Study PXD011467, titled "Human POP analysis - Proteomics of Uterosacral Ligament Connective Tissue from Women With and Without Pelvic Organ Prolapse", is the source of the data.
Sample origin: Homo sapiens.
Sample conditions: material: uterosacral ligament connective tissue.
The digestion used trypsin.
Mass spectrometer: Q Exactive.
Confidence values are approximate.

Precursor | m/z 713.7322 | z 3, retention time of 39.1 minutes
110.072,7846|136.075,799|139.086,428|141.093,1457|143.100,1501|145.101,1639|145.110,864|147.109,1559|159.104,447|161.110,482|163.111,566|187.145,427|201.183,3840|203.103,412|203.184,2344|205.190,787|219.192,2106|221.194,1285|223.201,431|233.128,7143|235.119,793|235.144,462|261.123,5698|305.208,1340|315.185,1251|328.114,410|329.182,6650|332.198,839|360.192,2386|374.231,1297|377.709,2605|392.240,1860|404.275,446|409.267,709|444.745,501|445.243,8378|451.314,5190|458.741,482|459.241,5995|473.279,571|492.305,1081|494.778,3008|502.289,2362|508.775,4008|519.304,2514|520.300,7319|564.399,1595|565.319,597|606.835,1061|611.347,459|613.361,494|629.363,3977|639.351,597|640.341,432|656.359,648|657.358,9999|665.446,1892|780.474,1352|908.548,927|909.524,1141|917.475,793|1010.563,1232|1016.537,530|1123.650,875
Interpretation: [iTRAQ8plex]-SQHPYVLTEDTLK[iTRAQ8plex]
How sure: very high, 99%
Close rivals: none found
Theoretical neutral mass: 2138.1833 Da
Precursor mass error: -4.0 ppm
Share of listed intensity explained: 67%
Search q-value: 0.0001
Neutral mass: 2138.175 Da
Fragment annotation:
y1	451.314
y2	564.399
y3	665.446
y4	780.474
y5	909.524
y6	1010.563
y7	1123.650
b1	392.240
b2	520.300
b3	657.358
b3++	329.182
b4++	377.709
b5	917.475
b5++	459.241
b6	1016.537
b6++	508.775
b7++	565.319
b2-H2O	502.289
b3-H2O	639.351
b8-H2O++	606.835
a2	492.305
a3	629.363
internal-PY-CO	233.128
internal-HP	235.119
internal-PY	261.123
internal-PYV	360.192
immonium H	110.072
immonium Y	136.075
cleaved tag	305.208